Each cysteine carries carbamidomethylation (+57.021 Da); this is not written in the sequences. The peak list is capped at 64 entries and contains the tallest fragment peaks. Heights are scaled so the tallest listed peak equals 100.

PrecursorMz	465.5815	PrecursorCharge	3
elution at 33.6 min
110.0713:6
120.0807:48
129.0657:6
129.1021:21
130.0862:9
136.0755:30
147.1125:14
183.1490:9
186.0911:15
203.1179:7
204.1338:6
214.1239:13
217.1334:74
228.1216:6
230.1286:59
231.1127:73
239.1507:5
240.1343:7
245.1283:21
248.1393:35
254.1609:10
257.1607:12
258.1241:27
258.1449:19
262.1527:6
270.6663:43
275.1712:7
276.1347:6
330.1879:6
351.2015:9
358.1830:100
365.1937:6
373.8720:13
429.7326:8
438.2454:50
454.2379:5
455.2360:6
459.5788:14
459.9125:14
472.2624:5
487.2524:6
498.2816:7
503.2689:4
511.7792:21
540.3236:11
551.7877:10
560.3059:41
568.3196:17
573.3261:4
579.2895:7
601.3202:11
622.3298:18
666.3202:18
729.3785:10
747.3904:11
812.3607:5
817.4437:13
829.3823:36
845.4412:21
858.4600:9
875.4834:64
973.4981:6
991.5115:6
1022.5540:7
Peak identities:
147.1125 y1
275.1712 y2
622.3298 y5
875.4834 y7
438.2454 y7++
1022.5540 y8
511.7792 y8++
560.3059 y9++
373.8720 y9+++
276.1347 b2
129.1021 y1-H2O
130.0862 y1-NH3
257.1607 y2-H2O
258.1449 y2-NH3
858.4600 y7-NH3
429.7326 y7-NH3++
503.2689 y8-NH3++
258.1241 b2-H2O
551.7877 b9-H2O++
248.1393 a2
459.5788 prec-H2O+++
498.2816 internal-PFPR
601.3202 internal-PRPP[Oxidation]H
729.3785 internal-PRPP[Oxidation]HQ
110.0713 imm H
120.0807 imm F
459.9125 prec-H2O+++ iso1
Best hit: QFPFPRPP[Oxidation]HQK, probability 0.25; else QFPFPRP[Oxidation]PHQK, probability 0.25; else QFPFPRPPH[Oxidation]QK, probability 0.20
The doubt is over which residue is modified.
Measured neutral mass: 1393.723 Da

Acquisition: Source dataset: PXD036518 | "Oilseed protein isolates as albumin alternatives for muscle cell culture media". The sample: organism: Glycine max; material: soybean protein isolate; extract: alkaline extraction, acid precipitation, soluble at pH 7.2, ultrafiltration 3 kDa. Proteolytic enzyme: trypsin. Mass spectrometer: Orbitrap Exploris 480. Fragmentation method: HCD.